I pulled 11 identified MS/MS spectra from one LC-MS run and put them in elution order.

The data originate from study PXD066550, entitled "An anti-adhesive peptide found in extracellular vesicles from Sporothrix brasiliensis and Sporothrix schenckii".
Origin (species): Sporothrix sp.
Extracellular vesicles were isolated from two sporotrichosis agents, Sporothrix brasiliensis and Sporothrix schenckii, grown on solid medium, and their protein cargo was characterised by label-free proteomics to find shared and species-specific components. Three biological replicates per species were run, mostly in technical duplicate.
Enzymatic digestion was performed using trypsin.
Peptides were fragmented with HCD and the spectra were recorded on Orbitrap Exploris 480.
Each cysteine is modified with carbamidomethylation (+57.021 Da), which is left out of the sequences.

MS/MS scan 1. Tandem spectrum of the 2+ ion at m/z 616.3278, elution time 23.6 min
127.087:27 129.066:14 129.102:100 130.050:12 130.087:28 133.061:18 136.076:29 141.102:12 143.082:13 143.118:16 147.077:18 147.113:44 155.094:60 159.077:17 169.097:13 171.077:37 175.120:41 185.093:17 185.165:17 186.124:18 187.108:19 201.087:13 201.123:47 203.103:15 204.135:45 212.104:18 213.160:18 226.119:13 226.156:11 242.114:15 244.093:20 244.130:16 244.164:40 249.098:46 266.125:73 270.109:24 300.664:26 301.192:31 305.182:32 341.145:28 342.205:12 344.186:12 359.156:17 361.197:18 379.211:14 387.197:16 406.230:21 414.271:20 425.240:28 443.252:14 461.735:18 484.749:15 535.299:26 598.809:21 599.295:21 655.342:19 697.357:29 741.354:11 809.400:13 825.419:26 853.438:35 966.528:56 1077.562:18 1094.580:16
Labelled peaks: {"129.102": "y1-H2O", "130.087": "y1-NH3", "136.076": "immonium Y", "147.113": "y1", "186.124": "y2-H2O", "187.108": "y2-NH3", "204.135": "y2", "249.098": "b2-NH3", "266.125": "b2", "305.182": "y3", "361.197": "b3-H2O", "379.211": "b3", "406.230": "y4", "535.299": "b5", "697.357": "y6", "809.400": "b7-NH3", "853.438": "y8", "966.528": "y9", "1077.562": "y10-NH3", "1094.580": "y10"}
Proposed sequence: HQLGVYQTTGK
Match probability: 99%

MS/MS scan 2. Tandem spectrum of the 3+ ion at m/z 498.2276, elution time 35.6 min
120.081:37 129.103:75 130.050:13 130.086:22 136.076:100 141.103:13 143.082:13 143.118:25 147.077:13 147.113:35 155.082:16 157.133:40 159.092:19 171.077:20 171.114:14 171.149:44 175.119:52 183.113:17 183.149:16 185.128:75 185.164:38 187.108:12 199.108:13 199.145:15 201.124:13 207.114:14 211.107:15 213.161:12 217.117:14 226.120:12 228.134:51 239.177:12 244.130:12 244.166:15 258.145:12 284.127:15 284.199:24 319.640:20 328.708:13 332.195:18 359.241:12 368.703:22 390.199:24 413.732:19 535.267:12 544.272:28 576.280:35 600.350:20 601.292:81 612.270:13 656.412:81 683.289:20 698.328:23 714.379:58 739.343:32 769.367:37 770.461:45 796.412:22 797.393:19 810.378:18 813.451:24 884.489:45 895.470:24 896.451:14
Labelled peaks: {"129.103": "y1-H2O", "130.086": "y1-NH3", "136.076": "immonium Y", "147.113": "y1", "159.092": "immonium W", "258.145": "y2-H2O", "390.199": "y3", "576.280": "y4", "683.289": "b7", "739.343": "y5", "810.378": "y6"}
Proposed sequence: GMHSAQAAYWNEK
Match probability: 90%

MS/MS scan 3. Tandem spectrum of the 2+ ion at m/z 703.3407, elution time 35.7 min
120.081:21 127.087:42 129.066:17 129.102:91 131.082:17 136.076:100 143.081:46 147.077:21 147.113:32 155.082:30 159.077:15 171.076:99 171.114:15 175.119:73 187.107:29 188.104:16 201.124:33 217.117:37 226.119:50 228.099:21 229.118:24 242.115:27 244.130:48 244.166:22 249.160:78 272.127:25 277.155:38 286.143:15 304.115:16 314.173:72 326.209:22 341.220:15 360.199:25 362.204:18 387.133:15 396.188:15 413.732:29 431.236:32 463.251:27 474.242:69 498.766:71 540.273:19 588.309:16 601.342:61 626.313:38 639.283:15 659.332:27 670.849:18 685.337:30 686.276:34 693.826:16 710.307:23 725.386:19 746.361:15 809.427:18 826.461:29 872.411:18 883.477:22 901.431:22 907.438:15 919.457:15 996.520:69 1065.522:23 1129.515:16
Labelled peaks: {"129.102": "y1-H2O", "136.076": "immonium Y", "147.113": "y1", "249.160": "a2", "277.155": "b2", "362.204": "y3", "463.251": "y4", "626.313": "y5", "725.386": "y6", "872.411": "y7", "1065.522": "y9-CH4SO", "1129.515": "y9"}
Proposed sequence: LYEQM[Oxidation]VYTNTK
Match probability: 99%

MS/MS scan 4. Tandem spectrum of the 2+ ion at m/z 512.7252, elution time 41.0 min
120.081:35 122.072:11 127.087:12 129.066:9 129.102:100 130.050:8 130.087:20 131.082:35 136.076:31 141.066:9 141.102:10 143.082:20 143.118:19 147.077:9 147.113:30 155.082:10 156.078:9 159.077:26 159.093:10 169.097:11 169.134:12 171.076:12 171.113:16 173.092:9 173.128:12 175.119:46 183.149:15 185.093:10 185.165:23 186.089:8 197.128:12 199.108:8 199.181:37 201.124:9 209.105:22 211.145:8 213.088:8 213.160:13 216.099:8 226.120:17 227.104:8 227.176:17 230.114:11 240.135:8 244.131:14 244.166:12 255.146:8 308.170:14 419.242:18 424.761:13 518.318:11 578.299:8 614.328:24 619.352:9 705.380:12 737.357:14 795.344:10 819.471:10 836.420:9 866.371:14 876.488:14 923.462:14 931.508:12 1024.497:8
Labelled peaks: {"129.102": "y1-H2O", "130.087": "y1-NH3", "131.082": "a2", "141.066": "b2-H2O", "147.113": "y1", "159.077": "b2", "159.093": "immonium W", "230.114": "b3", "244.131": "y2-H2O", "795.344": "y6", "866.371": "y7"}
Proposed sequence: SAASEWMDK
Match probability: 90%

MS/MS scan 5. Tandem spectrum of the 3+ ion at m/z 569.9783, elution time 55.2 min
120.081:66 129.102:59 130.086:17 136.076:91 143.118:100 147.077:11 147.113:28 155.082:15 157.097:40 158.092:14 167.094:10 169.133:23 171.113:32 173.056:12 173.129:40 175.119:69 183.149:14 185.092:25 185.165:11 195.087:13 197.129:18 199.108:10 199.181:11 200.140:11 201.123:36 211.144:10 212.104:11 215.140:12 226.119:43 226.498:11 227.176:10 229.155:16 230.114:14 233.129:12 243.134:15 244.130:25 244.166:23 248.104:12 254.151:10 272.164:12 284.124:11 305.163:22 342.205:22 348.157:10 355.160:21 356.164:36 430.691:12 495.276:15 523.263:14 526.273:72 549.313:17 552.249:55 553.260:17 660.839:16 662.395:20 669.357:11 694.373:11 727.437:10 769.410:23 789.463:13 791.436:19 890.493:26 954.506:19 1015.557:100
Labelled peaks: {"120.081": "immonium F", "143.118": "a2", "158.092": "y1-NH3", "171.113": "b2", "175.119": "y1", "244.166": "a3", "254.151": "b3-H2O", "272.164": "b3", "660.839": "y12-NH3²⁺", "669.357": "y12²⁺", "769.410": "y14²⁺", "789.463": "y7", "1015.557": "y9"}
Proposed sequence: AVTVQGHPEFTGPIVR
Match probability: 90%

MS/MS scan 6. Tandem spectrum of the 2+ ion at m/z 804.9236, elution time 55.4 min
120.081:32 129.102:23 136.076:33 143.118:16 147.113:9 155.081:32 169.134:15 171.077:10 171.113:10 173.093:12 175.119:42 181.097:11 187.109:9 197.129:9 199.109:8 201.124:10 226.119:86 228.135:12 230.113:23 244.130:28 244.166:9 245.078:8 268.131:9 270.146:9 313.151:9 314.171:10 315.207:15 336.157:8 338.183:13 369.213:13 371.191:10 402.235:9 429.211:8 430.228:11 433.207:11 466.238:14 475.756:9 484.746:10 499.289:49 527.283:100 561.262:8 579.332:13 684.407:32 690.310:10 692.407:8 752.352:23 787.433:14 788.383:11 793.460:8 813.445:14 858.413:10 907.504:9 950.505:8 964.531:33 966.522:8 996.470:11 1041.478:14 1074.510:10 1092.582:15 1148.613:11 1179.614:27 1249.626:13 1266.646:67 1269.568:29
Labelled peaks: {"136.076": "immonium Y", "155.081": "b2-H2O", "173.093": "b2", "175.119": "y1", "226.119": "b3-H2O", "244.130": "b3", "338.183": "y2", "402.235": "a5", "430.228": "b5", "466.238": "y3", "579.332": "y4", "692.407": "y5", "793.460": "y6", "907.504": "y7", "964.531": "y8", "1092.582": "y9", "1179.614": "y10", "1249.626": "y11-NH3", "1266.646": "y11"}
Proposed sequence: ATAVSSQGNTLLQYR
Match probability: 99%

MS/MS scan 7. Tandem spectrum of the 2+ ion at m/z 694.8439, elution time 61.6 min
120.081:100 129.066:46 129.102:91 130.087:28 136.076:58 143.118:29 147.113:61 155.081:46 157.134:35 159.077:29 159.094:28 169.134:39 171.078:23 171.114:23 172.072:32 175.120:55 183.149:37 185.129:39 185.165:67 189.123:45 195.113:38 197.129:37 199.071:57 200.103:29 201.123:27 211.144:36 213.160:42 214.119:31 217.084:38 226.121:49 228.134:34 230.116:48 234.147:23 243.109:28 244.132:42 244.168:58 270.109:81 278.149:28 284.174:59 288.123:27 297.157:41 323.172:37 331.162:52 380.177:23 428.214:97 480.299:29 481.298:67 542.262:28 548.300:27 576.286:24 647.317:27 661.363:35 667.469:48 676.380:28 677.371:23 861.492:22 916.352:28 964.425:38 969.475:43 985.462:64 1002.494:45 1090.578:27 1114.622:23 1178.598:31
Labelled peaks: {"129.102": "y1-H2O", "130.087": "y1-NH3", "147.113": "y1", "159.094": "immonium W", "199.071": "b2-H2O", "217.084": "b2", "270.109": "b3-H2O", "288.123": "b3", "576.286": "y4", "647.317": "y5", "985.462": "y8-NH3", "1002.494": "y8"}
Proposed sequence: DTAVNQLADWQK
Match probability: 99%

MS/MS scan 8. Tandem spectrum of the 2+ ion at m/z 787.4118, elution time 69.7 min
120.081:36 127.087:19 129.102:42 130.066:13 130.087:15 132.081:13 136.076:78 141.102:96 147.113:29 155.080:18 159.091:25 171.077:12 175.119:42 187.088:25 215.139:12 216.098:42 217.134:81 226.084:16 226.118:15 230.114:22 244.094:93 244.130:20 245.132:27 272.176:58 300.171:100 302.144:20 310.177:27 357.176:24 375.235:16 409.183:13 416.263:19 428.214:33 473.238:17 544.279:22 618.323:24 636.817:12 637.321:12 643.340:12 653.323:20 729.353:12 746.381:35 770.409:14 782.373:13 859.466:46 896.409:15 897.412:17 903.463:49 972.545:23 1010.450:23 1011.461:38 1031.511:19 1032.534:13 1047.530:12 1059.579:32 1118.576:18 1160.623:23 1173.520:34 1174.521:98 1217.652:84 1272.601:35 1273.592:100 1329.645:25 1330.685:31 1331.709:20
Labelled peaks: {"175.119": "y1", "216.098": "a2", "226.084": "b2-H2O", "244.094": "b2", "357.176": "b3", "416.263": "y3", "618.323": "y5", "729.353": "y6-NH3", "746.381": "y6", "859.466": "y7", "972.545": "y8", "1059.579": "y9", "1160.623": "y10", "1217.652": "y11"}
Proposed sequence: NELGTSLLQSDLQR
Match probability: 99%

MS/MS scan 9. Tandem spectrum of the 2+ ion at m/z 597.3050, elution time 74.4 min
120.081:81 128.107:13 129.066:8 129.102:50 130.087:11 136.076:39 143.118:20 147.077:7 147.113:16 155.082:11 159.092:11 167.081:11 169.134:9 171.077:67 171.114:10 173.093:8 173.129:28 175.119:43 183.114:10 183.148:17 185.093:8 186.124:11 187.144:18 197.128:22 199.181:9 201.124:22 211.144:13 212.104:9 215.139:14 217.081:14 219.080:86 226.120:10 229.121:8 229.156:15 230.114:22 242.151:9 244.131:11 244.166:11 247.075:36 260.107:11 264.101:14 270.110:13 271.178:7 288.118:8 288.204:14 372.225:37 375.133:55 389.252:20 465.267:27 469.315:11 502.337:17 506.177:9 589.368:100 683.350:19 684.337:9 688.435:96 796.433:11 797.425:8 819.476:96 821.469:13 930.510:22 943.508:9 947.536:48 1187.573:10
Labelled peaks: {"173.129": "int. SL-CO", "175.119": "y1", "183.114": "int. SL-H2O", "187.144": "int. LT-CO", "197.128": "int. LT-H2O", "201.124": "int. SL", "215.139": "int. LT", "219.080": "a2", "247.075": "b2", "260.107": "int. MQ", "271.178": "y2-NH3", "288.204": "y2", "372.225": "y3-NH3", "375.133": "b3", "389.252": "y3", "465.267": "y8-H2O²⁺", "502.337": "y4", "506.177": "b4", "589.368": "y5", "688.435": "y6", "819.476": "y7", "930.510": "y8-NH3", "947.536": "y8"}
Proposed sequence: DMQMVSLTLR
Match probability: 99%

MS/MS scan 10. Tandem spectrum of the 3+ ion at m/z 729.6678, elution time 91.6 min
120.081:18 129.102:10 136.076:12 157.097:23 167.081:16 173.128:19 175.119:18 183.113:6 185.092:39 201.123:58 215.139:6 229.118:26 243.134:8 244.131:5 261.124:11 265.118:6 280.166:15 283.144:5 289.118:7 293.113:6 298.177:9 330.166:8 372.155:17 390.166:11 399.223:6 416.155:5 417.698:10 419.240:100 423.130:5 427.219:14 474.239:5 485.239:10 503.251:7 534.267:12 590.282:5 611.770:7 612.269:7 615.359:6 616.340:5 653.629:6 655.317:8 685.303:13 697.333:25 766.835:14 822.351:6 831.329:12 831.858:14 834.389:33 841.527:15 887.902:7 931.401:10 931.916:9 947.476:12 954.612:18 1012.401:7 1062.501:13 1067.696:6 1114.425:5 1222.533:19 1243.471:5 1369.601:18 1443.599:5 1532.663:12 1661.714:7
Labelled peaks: {"120.081": "immonium F", "136.076": "immonium Y", "157.097": "int. PS-CO", "167.081": "int. PS-H2O", "175.119": "y1", "185.092": "int. PS", "201.123": "a2", "215.139": "int. IE-CO", "229.118": "b2", "243.134": "int. IE", "265.118": "int. EY-CO", "293.113": "int. EY", "298.177": "a3", "330.166": "int. SIE", "416.155": "int. HYD", "417.698": "y6²⁺", "419.240": "y3", "427.219": "int. EPSI", "474.239": "y7²⁺", "534.267": "y4", "590.282": "int. PSIEY", "611.770": "y9²⁺", "612.269": "y9²⁺ 13C", "653.629": "y15³⁺", "685.303": "y10²⁺", "697.333": "y5", "766.835": "y11²⁺", "822.351": "y12-H2O²⁺", "834.389": "y6", "887.902": "y13²⁺", "947.476": "y7", "1062.501": "y8", "1222.533": "y9", "1369.601": "y10", "1532.663": "y11", "1661.714": "y12"}
Proposed sequence: VEPSIEYFCDIHYDPFR
Match probability: 99%

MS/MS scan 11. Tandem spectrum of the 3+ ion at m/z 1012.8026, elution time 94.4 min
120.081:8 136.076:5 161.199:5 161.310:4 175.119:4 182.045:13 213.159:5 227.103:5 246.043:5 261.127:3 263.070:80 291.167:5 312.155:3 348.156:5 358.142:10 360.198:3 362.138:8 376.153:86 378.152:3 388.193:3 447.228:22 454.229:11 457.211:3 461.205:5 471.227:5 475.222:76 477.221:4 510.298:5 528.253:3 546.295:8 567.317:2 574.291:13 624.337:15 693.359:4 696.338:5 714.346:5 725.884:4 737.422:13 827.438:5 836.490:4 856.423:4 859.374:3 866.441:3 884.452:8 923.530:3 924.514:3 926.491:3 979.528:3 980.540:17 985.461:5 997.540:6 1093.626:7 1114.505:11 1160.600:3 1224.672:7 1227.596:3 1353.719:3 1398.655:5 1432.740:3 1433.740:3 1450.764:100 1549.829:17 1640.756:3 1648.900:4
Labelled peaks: {"120.081": "immonium F", "136.076": "immonium Y", "175.119": "y1", "546.295": "y4", "693.359": "y5", "856.423": "y6", "859.374": "b9", "985.461": "y7", "1114.505": "y8", "1227.596": "y9", "1398.655": "y11", "1640.756": "y14"}
Proposed sequence: AAEDSSANLYNIFGGQGNIEEYFEELR
Match probability: 90%